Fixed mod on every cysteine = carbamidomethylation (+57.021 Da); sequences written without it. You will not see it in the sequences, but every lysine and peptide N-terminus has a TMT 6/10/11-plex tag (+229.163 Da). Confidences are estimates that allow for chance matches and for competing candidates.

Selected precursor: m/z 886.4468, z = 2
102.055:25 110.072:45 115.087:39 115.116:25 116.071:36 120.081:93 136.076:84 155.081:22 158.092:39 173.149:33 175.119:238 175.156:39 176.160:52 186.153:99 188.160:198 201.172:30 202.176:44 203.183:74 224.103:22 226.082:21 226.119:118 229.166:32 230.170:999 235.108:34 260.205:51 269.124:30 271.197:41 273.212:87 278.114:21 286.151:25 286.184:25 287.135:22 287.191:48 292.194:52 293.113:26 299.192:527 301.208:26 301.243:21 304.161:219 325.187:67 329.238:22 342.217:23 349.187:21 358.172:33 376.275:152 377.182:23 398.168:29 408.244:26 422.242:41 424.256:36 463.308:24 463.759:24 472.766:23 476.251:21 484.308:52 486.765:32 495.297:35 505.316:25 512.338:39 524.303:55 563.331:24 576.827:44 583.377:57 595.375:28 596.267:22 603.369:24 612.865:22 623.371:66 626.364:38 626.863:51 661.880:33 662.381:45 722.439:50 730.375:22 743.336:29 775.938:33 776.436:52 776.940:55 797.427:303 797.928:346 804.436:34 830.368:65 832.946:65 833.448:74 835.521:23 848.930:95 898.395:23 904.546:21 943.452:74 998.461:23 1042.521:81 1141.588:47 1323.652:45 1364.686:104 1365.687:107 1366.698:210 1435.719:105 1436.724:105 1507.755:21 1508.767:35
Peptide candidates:
1. CP[Oxidation]QVVISFYEER, 75%
2. anything else, 25%
Precursor neutral mass: 1770.879 Da
Peaks accounted for:
ion	m/z
y1	175.119
y2	304.161
y4	596.267
y5	743.336
y6	830.368
y7	943.452
y8	1042.521
y9	1141.588
b4	730.375
y1-NH3	158.092
y2-H2O	286.151
y2-NH3	287.135
y11-H2O	1364.686
E immonium	102.055
F immonium	120.081
Y immonium	136.076
whole tag	230.170
y11-H2O iso1	1365.687

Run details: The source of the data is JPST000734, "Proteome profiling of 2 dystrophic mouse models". Derived from Mus musculus. Sample conditions: strain: C57BL/6 background; material: tibialis anterior muscle; health: mixed: healthy and Duchenne muscular dystrophy models; multiplexed genotypes: wild type, mdx, mdx52 (3 mice each); fraction: IEF fraction 58. Digestion of the proteins employed trypsin. The spectra come from Q Exactive, and fragmentation was by HCD.